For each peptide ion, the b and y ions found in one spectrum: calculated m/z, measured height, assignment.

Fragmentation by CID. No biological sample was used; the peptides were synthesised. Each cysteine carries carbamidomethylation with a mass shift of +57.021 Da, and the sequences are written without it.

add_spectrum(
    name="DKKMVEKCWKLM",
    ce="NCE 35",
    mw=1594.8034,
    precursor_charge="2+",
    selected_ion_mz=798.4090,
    mz=[244.129,263.142,366.191,372.224,391.237,430.239,497.746,503.265,510.254,547.280,577.317,602.333,603.294,612.801,667.341,676.848,723.883,731.376,737.347,740.896,859.471,865.442,994.485,1019.501,1093.553,1205.581,1224.594,1333.676,1352.689,1446.760],
    intensity=[2,1,1,3,6,1,1,7,1,1,4,21,18,2,62,32,100,16,10,77,10,16,18,4,16,15,21,4,6,1],
    annotation=["b2","y2","b6++","b3","y3","b7++","y7++","b4","b8++","y8++","y4","b5","b9++","y9++","b10++","y10++","b11++","b6","y5","y11++","b7","y6","y7","b8","y8","b9","y9","b10","y10","b11"]
)

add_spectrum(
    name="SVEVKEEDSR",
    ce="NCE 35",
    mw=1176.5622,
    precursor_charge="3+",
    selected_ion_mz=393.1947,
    mz=[175.119,187.108,189.093,262.151,272.160,316.150,318.135,336.682,377.178,382.183,401.203,415.219,431.717,458.717,496.238,502.233,506.221,543.314,545.772,635.263,672.356,763.358,801.399],
    intensity=[4,12,1,5,1,1,1,1,1,2,1,1,8,1,100,6,1,1,1,1,1,1,1],
    annotation=["y1","b2","y3++","y2","b5++","b3","y5++","b6++","y3","y6++","b7++","b4","y7++","b8++","y8++","b9++","y4","b5","y9++","y5","b6","y6","b7"]
)

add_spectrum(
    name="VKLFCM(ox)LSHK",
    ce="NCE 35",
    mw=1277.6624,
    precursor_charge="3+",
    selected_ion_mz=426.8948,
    mz=[147.113,171.131,186.106,228.171,242.648,284.172,316.165,324.681,341.255,371.204,396.181,398.198,454.740,469.715,484.288,488.323,498.256,526.257,566.786,590.304,631.323,648.354,791.354,795.389,908.473,938.422,995.505,1051.506],
    intensity=[1,1,1,7,1,1,1,1,2,6,5,2,1,12,5,1,1,100,4,26,2,1,3,1,1,1,1,1],
    annotation=["y1","b3++","y3++","b2","y4++","y2","y5++","b5++","b3","y3","y6++","b6++","b7++","y7++","y4","b4","b8++","y8++","b9++","y9++","y5","b5","y6","b6","b7","y7","b8","y8"]
)

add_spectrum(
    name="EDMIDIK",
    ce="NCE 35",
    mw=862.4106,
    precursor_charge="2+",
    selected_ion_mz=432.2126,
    mz=[147.113,245.077,260.197,310.178,375.224,376.117,488.308,489.201,604.228,619.348,717.312,734.375],
    intensity=[4,1,20,4,100,19,20,6,8,6,1,1],
    annotation=["y1","b2","y2","y5++","y3","b3","y4","b4","b5","y5","b6","y6"]
)

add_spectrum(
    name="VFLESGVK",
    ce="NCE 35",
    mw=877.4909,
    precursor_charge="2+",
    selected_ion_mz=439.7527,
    mz=[147.113,246.181,247.144,303.203,316.684,360.228,390.219,390.235,489.271,519.277,576.303,632.361,633.324,732.393,779.430],
    intensity=[1,1,34,1,1,4,4,4,1,11,1,100,18,2,8],
    annotation=["y1","y2","b2","y3","y6++","b3","y7++","y4","b4","y5","b5","y6","b6","b7","y7"]
)

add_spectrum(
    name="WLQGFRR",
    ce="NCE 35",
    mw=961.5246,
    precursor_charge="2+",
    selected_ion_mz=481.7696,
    mz=[175.119,268.159,300.171,331.220,332.188,388.730,394.714,428.229,478.288,485.251,535.310,632.319,663.369,776.453,788.420],
    intensity=[75,8,57,9,64,39,27,36,2,3,50,8,70,11,100],
    annotation=["y1","y4++","b2","y2","y5++","y6++","b6++","b3","y3","b4","y4","b5","y5","y6","b6"]
)

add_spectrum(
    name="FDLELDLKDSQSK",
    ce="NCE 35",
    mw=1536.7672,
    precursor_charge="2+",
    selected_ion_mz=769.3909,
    mz=[234.145,263.103,362.203,376.187,403.224,449.235,505.229,517.280,545.277,564.262,581.801,588.793,618.313,638.343,652.822,692.357,695.857,696.338,733.340,805.441,846.424,920.468,974.519,1033.552,1089.546,1162.595,1176.578,1275.679,1304.637,1390.706,1391.669],
    intensity=[4,6,2,12,3,31,15,12,1,27,8,4,9,100,3,31,11,13,23,43,10,54,4,45,30,15,3,4,8,1,13],
    annotation=["y2","b2","y3","b3","y7++","y4","b4","y9++","b9++","y5","y10++","b10++","b5","y11++","b11++","y6","y12++","b12++","b6","y7","b7","y8","b8","y9","b9","y10","b10","y11","b11","y12","b12"]
)

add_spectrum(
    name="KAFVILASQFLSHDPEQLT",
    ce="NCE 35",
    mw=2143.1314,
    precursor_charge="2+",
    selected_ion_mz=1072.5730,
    mz=[347.208,361.208,446.276,490.251,520.256,553.324,559.360,587.304,653.382,657.820,672.444,701.336,702.330,743.481,779.425,793.396,827.951,830.513,839.389,892.473,926.421,956.502,958.572,973.007,1008.525,1013.044,1039.505,1105.641,1186.574,1218.724,1305.757,1314.632,1401.664,1442.815,1472.702,1557.842,1585.786,1654.895,1698.870,1783.938,1797.938,1911.996,1945.007],
    intensity=[1,1,1,1,1,1,2,5,1,1,3,1,1,4,2,1,1,2,3,8,5,54,4,1,1,100,3,3,3,6,3,1,4,3,3,11,2,1,1,2,1,1,1],
    annotation=["b3","y3","b4","y4","y9++","b10++","b5","y5","b12++","y11++","b6","y12++","y6","b7","b14++","y14++","b15++","b8","y7","b16++","y8","b17++","b9","y17++","y18++","b18++","y9","b10","y10","b11","b12","y11","y12","b13","y13","b14","y14","b15","y15","b16","y16","b17","y17"]
)

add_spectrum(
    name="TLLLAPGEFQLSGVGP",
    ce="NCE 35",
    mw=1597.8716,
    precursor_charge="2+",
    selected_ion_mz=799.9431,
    mz=[272.160,328.223,329.182,416.214,441.307,512.344,529.298,609.397,657.357,666.419,804.425,933.468,942.529,990.489,1070.588,1087.542,1158.579,1183.672,1270.704,1271.663,1327.726,1384.747,1426.794,1483.816],
    intensity=[1,7,1,1,9,31,3,2,3,1,1,1,4,2,13,100,29,1,1,7,1,1,10,1],
    annotation=["y3","b3","y4","y5","b4","b5","y6","b6","y7","b7","y8","y9","b9","y10","b10","y11","y12","b11","b12","y13","b13","y14","b14","b15"]
)